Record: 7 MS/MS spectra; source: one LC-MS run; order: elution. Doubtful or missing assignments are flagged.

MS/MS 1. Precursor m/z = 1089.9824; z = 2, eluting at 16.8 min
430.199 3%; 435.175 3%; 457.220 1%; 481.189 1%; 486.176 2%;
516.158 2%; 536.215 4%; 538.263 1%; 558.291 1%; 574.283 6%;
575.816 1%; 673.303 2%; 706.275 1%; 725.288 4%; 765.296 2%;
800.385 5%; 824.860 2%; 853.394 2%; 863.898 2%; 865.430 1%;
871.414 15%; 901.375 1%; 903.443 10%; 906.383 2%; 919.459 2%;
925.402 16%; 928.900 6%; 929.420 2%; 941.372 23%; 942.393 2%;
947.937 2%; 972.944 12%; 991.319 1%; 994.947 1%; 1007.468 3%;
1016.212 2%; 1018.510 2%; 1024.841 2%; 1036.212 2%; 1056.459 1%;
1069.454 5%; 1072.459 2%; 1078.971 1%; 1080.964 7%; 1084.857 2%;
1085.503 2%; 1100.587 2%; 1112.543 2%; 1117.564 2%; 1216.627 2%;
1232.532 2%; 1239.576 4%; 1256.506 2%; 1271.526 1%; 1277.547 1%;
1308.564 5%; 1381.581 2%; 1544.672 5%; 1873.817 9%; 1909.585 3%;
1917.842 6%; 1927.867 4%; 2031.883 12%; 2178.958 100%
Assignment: KAEGTAP(+15.99)EAPAAESESTTEASE, 0.30; alternatively another sequence or form, 0.70
Precursor neutral mass: 2177.950 Da
Annotation: 2178.958 p; 871.414 b9; 972.944 b20++; 2031.883 b21; 1873.817 b19; 1080.964 p-H2O++; 928.900 b19-NH3++; 1308.564 y13; 800.385 b8; 536.215 y5; 1239.576 b13; 1927.867 b20-NH3; 435.175 y4; 853.394 b9-H2O; 863.898 b18-H2O++; 706.275 y7-H2O; 558.291 b6

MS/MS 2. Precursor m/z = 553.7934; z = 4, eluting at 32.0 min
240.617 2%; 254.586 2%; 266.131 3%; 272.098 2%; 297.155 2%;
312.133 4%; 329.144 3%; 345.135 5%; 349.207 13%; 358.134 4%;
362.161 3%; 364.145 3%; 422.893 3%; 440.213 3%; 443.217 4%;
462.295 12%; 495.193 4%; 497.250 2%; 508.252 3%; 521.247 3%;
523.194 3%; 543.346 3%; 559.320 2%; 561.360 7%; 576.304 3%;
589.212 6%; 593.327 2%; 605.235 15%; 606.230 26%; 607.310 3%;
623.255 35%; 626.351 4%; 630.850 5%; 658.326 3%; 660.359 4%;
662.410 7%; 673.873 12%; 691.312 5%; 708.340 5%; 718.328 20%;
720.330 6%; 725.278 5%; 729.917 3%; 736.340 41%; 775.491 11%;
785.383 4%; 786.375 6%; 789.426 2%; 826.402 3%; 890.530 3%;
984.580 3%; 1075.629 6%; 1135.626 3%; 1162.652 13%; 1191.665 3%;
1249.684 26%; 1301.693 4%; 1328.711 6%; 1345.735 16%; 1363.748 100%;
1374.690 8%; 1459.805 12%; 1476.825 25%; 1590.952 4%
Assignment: QHNQDLINSSK(+57.02)DLTVLTTK, 0.70; alternatively another sequence or form, 0.30
Precursor neutral mass: 2211.144 Da
Annotation: 1363.748 y12; 736.340 b6; 623.255 b5; 606.230 b5-NH3; 1249.684 y11; 1476.825 y13; 718.328 b6-H2O; 1345.735 y12-H2O; 605.235 b5-H2O; 349.207 y3; 1162.652 y10; 462.295 y4; 1459.805 y13-NH3; 673.873 y12-NH3++; 775.491 y7; 561.360 y5; 662.410 y6; 1075.629 y9; 708.340 a6; 358.134 internal-NQD; 495.193 internal-HNQD; 312.133 b5++; 543.346 y5-H2O; 890.530 y8; 729.917 y13-H2O++; 362.161 b3-H2O; 826.402 b14++

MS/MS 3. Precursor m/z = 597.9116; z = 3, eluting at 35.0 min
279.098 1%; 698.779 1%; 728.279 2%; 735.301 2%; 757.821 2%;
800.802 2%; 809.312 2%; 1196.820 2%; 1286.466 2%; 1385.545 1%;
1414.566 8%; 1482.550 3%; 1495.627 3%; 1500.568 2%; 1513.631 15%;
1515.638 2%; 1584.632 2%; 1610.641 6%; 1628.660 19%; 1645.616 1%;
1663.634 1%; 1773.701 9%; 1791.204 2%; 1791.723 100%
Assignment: YDVSEWSYTAAGNYK with a calcium ion in place of two protons (+37.947 Da) (unlocalised), 0.30; alternatively another sequence or form, 0.70
Precursor neutral mass: 1790.713 Da
Annotation: 1791.723 p; 1628.660 y14; 1513.631 y13; 1414.566 y12; 1610.641 y14-H2O; 1495.627 y13-H2O; 1482.550 b13; 698.779 y12-H2O++; 279.098 b2; 1645.616 b14

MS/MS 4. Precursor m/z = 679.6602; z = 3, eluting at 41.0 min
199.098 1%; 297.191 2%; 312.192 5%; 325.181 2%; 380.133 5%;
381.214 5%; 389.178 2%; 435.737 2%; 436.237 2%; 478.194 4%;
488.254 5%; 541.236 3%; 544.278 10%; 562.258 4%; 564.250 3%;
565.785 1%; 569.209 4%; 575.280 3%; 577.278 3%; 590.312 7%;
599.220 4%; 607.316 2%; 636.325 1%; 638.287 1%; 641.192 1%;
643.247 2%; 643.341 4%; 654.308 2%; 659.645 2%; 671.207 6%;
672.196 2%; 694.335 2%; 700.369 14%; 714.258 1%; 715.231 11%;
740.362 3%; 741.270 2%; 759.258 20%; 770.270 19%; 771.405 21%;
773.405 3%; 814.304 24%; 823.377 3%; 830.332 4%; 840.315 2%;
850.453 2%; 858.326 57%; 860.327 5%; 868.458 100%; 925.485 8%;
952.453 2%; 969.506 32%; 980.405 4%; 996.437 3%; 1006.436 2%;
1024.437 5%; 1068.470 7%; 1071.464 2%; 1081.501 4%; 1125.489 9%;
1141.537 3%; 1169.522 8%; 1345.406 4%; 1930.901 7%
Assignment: MAQTTSDVPITPAGVYSFK + an aluminium ion in place of three protons (+23.958 Da) (site open), 0.90
Species: Flavobacterium johnsoniae; Precursor neutral mass: 2035.959 Da
Annotation: 868.458 y8; 858.326 b8; 969.506 y9; 771.405 y7; 759.258 b7; 700.369 y6; 544.278 y4; 1169.522 b11; 1068.470 b10; 312.192 internal-PIT; 488.254 internal-PAGVY; 381.214 y3; 643.341 y5; 830.332 a8; 575.280 internal-PAGVYS; 840.315 b8-H2O; 850.453 y8-H2O

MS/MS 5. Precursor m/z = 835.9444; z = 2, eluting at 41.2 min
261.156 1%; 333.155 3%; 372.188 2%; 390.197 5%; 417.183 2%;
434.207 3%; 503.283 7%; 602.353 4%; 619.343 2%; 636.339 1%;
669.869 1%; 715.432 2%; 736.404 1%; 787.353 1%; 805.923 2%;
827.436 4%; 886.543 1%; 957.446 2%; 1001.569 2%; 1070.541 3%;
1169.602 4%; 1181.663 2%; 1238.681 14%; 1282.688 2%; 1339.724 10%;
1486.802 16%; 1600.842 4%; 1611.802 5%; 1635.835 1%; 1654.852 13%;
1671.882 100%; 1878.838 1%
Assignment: ANFTGT(-18.01)PDGLIVIENK, 0.20; alternatively ANFTGTPD(-18.01)GLIVIENK, 0.15; alternatively another sequence or form, 0.65
Localization is not certain.
Precursor neutral mass: 1669.874 Da
Annotation, assuming the first: 503.283 y4; 390.197 y3; 602.353 y5; 827.436 p-NH3++; 333.155 b3; 434.207 b4; 417.183 b4-NH3; 619.343 y12++; 715.432 y6; 372.188 y3-H2O; 669.869 y13++; 261.156 y2

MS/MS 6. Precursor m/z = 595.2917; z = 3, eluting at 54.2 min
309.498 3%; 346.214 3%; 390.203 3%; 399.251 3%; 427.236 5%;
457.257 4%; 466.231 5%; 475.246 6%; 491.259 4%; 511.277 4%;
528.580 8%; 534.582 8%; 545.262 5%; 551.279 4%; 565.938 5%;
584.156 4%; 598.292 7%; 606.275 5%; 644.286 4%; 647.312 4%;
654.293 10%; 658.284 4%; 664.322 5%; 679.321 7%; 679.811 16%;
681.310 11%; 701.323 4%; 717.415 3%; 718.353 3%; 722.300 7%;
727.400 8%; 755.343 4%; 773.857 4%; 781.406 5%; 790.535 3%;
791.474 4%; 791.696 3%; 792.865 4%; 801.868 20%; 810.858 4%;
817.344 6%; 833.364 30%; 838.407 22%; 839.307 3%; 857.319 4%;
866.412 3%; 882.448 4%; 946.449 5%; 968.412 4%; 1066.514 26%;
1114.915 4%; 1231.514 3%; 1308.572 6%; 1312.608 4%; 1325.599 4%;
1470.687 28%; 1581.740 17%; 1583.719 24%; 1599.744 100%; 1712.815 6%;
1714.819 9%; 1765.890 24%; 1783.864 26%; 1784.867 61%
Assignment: ALELFELIDENEAAGK + a sodium ion in place of a proton (+21.982 Da) (site open), 0.90
Species: Flavobacterium johnsoniae; Precursor neutral mass: 1782.853 Da
Annotation: 1599.744 y14; 833.364 y8; 1470.687 y13; 1783.864 p; 1581.740 y14-H2O; 679.321 y12++; 475.246 y5; 1712.815 y15; 946.449 y9; 701.323 y7-NH3; 346.214 y4; 390.203 internal-ELF

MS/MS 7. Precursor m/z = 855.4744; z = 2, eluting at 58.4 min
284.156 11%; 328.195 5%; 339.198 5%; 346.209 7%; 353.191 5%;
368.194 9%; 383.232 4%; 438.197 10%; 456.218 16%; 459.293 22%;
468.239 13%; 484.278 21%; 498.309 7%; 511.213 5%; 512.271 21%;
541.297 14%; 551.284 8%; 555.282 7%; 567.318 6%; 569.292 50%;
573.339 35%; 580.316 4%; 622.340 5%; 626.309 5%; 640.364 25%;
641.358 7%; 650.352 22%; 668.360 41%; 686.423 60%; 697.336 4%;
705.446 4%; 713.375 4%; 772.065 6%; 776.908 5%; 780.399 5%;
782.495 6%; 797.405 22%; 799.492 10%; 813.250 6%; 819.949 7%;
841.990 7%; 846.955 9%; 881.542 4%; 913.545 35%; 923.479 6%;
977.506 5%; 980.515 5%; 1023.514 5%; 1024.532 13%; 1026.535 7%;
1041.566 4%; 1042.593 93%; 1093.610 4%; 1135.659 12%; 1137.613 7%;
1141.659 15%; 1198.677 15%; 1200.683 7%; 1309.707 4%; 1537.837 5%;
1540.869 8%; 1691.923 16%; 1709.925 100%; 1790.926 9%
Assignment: T(-18.01)SLVEGVENILNLQAK, 0.45; alternatively TS(-18.01)LVEGVENILNLQAK, 0.35; alternatively TSLVE(-18.01)GVENILNLQAK, 0.10; alternatively another sequence or form, 0.10
Localization is not certain.
Species: Flavobacterium johnsoniae; Precursor neutral mass: 1708.934 Da
Annotation, assuming the first: 1042.593 y9; 686.423 y6; 569.292 b6; 668.360 b7; 913.545 y8; 573.339 y5; 640.364 a7; 459.293 y4; 797.405 b8; 650.352 b7-H2O; 484.278 a5; 512.271 b5; 1141.659 y10; 1198.677 y11; 541.297 a6; 1024.532 b10; 284.156 b3; 799.492 y7; 846.955 p-NH3++; 551.284 b6-H2O; 1137.613 b11; 346.209 y3; 1309.707 y12-H2O; 383.232 b4

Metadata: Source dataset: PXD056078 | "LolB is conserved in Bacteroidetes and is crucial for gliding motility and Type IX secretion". Origin (species): Flavobacterium johnsoniae. Proteolysis: trypsin. For these measurements the instrument was timsTOF Pro.